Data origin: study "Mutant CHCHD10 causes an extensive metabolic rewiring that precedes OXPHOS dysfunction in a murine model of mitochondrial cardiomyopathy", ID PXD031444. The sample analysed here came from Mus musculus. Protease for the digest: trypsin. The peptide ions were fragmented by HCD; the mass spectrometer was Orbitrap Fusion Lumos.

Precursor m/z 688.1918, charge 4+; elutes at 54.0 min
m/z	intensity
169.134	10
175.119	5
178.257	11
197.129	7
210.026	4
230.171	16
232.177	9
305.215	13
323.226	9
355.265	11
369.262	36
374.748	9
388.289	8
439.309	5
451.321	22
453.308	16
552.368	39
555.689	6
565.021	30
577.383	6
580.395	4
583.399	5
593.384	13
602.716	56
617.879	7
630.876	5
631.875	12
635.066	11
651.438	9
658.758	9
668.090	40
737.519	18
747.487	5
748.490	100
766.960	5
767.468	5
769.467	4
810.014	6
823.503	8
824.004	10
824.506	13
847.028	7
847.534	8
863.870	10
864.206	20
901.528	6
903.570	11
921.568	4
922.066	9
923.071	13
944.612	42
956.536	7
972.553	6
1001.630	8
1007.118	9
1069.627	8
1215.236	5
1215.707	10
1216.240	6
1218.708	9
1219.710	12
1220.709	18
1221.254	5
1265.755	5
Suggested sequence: [TMTpro]-K[TMTpro]PAPEEK[TMTpro]IPVPVTK[TMTpro]
Probability correct: 99%
Modified residues: a TMTpro tag on the N-terminus, a TMTpro tag on K1, a TMTpro tag on K7 and a TMTpro tag on K14
Calculated monoisotopic mass: 2748.7260 Da
Error: +4.4 ppm
Intensity explained: 62%
Bond coverage: 10 of 13
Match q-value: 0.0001
Source protein: Titin (Ttn, A2ASS6)
Residues: 10237-10250
Protein's organism: Mus musculus
Observed mass: 2748.738 Da
Residues the ladder does not order: P2-A3, P4-E6
Matched peaks: 451.321 (y1) | 552.368 (y2) | 651.438 (y3) | 748.490 (y4) | 374.748 (y4^2) | 944.612 (y6) | 923.071 (y11^2) | 1007.118 (y13^2) | 737.519 (b1) | 369.262 (b1^2) | 453.308 (b3^2) | 630.876 (b6^2) | 847.028 (b7^2) | 565.021 (b7^3) | 903.570 (b8^2) | 602.716 (b8^3) | 635.066 (b9^3) | 1001.630 (b10^2) | 668.090 (b10^3) | 169.134 (int. PV-CO) | 197.129 (int. PV) | 901.528 (int. PEEK[TMTpro]I) | 956.536 (int. PAPEEK[TMTpro]) | 305.215 (cleaved tag) | 847.534 (b7^2 13C)